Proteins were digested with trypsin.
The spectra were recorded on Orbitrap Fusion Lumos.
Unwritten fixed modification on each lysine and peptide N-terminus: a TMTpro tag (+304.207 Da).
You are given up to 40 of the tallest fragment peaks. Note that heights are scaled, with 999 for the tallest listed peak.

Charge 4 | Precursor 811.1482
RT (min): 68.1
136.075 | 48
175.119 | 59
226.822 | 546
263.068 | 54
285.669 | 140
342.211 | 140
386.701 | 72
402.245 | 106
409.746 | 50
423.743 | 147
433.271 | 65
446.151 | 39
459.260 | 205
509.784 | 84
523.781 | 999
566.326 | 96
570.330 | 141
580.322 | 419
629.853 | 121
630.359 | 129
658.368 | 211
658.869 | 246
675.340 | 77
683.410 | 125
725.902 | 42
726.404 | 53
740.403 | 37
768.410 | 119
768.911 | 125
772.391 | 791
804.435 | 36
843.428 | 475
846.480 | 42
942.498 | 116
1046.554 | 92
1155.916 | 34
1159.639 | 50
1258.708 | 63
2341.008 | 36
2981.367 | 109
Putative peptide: GAHIYAEIVGYGATSDGADM[+15.9949]VAPSGEGAVR
Match confidence: confident
Lower-ranked matches: none found
Monoisotopic mass: 3240.5682 Da | Bonds covered: 16 of 29 | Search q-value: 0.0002 | Measured neutral mass: 3240.564 Da | Order not fixed by the main ion series: G1-A2, Y11-G12, A13-M20, S24-E26, G27-V29
Peak identities:
136.075  Y immonium
175.119  y1
263.068  int(DM[+15.9949])
285.669  b3^2
342.211  b4^2
386.701  y8^2
402.245  y4
423.743  b5^2
433.271  b2
459.260  b6^2
523.781  b7^2
570.330  b3
580.322  b8^2
629.853  b9^2
630.359  b9^2 13C
658.368  b10^2
658.869  b10^2 13C
675.340  y7
683.410  b4
768.410  b12^2
768.911  b12^2 13C
772.391  y8
843.428  y9
846.480  b5
942.498  y10
1046.554  b7
1159.639  b8
1258.708  b9